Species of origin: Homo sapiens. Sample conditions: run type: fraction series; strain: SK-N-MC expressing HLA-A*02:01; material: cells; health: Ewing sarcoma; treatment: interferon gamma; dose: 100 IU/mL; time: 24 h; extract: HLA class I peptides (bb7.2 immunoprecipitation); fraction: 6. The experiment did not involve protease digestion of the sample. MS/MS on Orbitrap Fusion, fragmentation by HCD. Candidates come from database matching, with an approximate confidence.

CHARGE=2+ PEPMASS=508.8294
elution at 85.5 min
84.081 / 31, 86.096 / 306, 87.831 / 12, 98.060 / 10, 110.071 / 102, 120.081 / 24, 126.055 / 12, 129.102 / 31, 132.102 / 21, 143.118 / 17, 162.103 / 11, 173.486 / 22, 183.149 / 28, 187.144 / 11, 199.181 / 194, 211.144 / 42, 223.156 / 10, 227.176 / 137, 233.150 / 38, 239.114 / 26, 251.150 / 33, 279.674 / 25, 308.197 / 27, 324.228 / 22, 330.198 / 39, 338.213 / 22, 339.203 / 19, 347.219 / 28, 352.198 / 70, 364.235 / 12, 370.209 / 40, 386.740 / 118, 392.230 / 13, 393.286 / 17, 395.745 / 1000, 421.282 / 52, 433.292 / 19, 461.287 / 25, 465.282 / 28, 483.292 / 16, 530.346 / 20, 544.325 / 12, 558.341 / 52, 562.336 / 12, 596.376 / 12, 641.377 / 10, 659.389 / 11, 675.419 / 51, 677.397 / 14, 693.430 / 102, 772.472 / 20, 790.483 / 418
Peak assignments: y1 = 132.102, y2 = 233.150, y3 = 370.209, y4 = 483.292, y5 = 596.376, y6 = 693.430, y6++ = 347.219, y7 = 790.483, y7++ = 395.745, b2 = 227.176, b3 = 324.228, b4 = 421.282, y3-H2O = 352.198, y4-H2O = 465.282, y6-H2O = 675.419, y6-H2O++ = 338.213, y7-H2O = 772.472, y7-H2O++ = 386.740, a2 = 199.181, a4 = 393.286, int LP-CO = 183.149, int LP = 211.144, int LH-CO = 223.156, int HT = 239.114, int LH = 251.150, int LPP = 308.197, int LLH = 364.235, int PLLH = 461.287, int PPLLH = 558.341, int PLLHT = 562.336, int PPLLHT = 659.389, imm(L/I) = 86.096, imm(H) = 110.071
Call: LLPPLLHTL (99%)
Modifications: none
Molecular formula: C50H85N11O11
Monoisotopic mass: 1015.6430 Da
Mass error: +1.2 ppm
Matched intensity: 90%
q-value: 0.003
From protein: Importin-4 (IPO4, Q8TEX9)
Location: 287-295